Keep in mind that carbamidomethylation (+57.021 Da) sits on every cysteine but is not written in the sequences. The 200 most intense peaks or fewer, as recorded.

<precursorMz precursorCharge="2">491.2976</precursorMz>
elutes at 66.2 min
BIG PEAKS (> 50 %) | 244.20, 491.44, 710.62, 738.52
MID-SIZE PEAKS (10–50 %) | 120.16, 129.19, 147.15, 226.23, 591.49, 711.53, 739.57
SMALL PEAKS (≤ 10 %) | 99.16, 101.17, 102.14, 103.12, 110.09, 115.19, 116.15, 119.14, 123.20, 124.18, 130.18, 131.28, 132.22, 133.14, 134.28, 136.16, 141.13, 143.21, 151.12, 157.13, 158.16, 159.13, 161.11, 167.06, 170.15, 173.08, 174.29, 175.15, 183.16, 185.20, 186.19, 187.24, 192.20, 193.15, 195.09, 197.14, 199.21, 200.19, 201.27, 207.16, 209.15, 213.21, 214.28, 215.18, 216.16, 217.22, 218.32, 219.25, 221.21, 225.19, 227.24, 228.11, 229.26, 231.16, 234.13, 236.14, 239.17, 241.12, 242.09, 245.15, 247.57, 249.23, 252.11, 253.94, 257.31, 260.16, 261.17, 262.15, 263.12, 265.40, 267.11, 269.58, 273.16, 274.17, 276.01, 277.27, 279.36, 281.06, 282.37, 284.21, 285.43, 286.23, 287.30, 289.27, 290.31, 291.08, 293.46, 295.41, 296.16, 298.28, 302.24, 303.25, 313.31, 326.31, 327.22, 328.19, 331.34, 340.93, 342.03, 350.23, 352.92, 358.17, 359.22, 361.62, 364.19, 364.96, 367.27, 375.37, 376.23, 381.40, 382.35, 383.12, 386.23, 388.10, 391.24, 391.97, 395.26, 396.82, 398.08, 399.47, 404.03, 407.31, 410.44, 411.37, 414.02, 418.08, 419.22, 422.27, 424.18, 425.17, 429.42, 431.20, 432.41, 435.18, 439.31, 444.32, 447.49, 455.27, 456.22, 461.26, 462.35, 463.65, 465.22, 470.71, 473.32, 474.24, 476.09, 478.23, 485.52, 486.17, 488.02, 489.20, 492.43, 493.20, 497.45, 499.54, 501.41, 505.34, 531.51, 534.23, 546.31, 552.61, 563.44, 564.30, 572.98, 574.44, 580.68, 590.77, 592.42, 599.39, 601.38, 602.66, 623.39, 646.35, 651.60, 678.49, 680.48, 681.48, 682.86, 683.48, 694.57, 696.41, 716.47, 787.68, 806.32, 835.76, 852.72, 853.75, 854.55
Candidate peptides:
  [-17.0265]-QIRPLFPK, very high
Modified residues: cyclisation to pyroglutamate on the N-terminus
Formula: C48H76N12O10
Precursor mass error: -0.1 ppm
Matched intensity: 41%
Cleavages seen: 5 of 7
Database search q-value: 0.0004
Protein match: Polyribonucleotide nucleotidyltransferase (pnp, Q9RSR1)
Organism: Deinococcus radiodurans
Neutral mass: 980.581 Da
Stretches of unproven order: Q1-I2, P4-L5
Assigned peaks:
F immonium: 120.16
y1-H2O: 129.19
y1: 147.15
a2: 197.14
b2: 225.19
y2-H2O: 226.23
y2: 244.20
b3-NH3: 364.19
b3: 381.40
b3 iso1: 382.35
y3: 391.24
b4-NH3: 461.26
b4-NH3 iso1: 462.35
a5: 563.44
b5-NH3: 574.44
b5: 591.49
b5 iso1: 592.42
y5: 601.38
b6: 738.52
b6 iso1: 739.57

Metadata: The biological material was derived from Deinococcus radiodurans R1 = ATCC 13939 = DSM 20539. Lysates were pulled down with biotinylated 8-oxoG or unmodified 24-mer RNA on streptavidin beads and eluted with high salt. The eluate was run briefly into SDS-PAGE and digested with trypsin in-gel. LC-MS/MS on Orbitrap, with Sequest HT spectral counting. Experimental condition: strain: R1 (ATCC 13939); material: whole-cell lysate; genotype: wild type; treatment: 8-oxoG-modified RNA bait; medium: TGY; time: harvested at OD600 0.8; extract: RNA affinity pull-down eluate. Proteolysis: trypsin. MS2 fragmentation method: HCD. Fragment masses are of low resolution, good to about 0.5 m/z.